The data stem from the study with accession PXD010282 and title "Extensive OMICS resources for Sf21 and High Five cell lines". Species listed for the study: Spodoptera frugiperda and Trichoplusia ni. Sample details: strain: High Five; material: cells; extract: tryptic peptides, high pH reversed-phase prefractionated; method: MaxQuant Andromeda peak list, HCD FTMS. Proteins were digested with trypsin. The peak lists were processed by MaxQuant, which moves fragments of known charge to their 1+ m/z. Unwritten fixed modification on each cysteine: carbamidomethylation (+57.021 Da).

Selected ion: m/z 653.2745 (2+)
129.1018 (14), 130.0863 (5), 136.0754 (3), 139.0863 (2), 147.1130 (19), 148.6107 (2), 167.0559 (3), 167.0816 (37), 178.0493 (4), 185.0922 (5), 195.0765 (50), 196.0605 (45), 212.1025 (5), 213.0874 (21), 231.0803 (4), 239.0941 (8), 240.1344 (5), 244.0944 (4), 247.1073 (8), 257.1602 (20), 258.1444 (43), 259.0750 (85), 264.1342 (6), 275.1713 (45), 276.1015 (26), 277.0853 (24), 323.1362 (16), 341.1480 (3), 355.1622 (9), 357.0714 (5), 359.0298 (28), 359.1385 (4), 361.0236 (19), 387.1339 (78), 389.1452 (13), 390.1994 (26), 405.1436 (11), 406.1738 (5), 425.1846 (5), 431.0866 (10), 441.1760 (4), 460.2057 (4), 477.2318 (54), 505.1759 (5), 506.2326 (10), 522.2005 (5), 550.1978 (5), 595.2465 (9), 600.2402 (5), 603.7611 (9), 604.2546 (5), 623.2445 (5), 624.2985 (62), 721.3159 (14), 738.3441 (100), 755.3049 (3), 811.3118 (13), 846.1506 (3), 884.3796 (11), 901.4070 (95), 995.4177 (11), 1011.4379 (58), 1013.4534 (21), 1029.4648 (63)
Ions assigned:
y_1-H2O	129.1018
y_1-NH3	130.0863
immonium Y	136.0754
y_1	147.1130
b_2-CH4SO	213.0874
int. DQ	244.0944
y_2-H2O	257.1602
y_2-NH3	258.1444
b_2-H2O	259.0750
y_2	275.1713
int. M(ox)Q	276.1015
b_2	277.0853
b_3-CH4SO	341.1480
b_3-H2O	387.1339
y_3	390.1994
b_3	405.1436
int. QYN	406.1738
int. YNF	425.1846
y_4-NH3	460.2057
y_4	477.2318
y_8-H2O^2	506.2326
b_4-H2O	550.1978
y_5	624.2985
y_6-NH3	721.3159
y_6	738.3441
b_6-H2O	811.3118
y_7-NH3	884.3796
y_7	901.4070
y_8	1029.4648
Best match: EM(ox)QYNFSDQK (near certain, 99%)
Modifications: oxidation on M2; Elemental formula: C55H80N14O21S; Precursor error: +0.1 ppm; Intensity explained: 67%; Cleavages seen: 8 of 9; Measured neutral mass: 1304.534 Da